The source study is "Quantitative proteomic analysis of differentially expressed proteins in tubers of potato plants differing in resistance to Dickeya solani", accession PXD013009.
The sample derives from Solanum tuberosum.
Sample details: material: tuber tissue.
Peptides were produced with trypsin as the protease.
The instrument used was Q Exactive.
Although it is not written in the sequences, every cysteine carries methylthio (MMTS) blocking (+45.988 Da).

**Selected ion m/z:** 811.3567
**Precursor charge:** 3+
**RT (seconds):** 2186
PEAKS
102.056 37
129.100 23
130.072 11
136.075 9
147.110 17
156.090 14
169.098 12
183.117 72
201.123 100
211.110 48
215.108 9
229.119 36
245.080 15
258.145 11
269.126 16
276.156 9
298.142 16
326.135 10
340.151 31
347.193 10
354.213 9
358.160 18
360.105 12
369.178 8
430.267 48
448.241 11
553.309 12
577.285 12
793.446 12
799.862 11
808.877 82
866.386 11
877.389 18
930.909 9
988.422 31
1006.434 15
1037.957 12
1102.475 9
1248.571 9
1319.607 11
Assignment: EVEVDEDPAEANKEGQDETAEK - confident
Modifications: none
Elemental formula: C98H154N26O46
Intensity explained: 68%
Backbone bonds with an ion: 14 of 21
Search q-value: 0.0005
Peak labels: a1 = 102.056, internal-PA = 169.098, a2 = 201.123, b2-H2O = 211.110, b2 = 229.119, y2-H2O = 258.145, y2 = 276.156, internal-PAE = 298.142, b3-H2O = 340.151, y3 = 347.193, b3 = 358.160, internal-DED = 360.105, internal-PAEA = 369.178, y4 = 448.241, y5 = 577.285, y15-H2O++ = 799.862, y15++ = 808.877, y16++ = 866.386, y8 = 877.389, y17++ = 930.909, y18++ = 988.422, y9 = 1006.434, y19++ = 1037.957, y20++ = 1102.475, y11 = 1248.571, y12 = 1319.607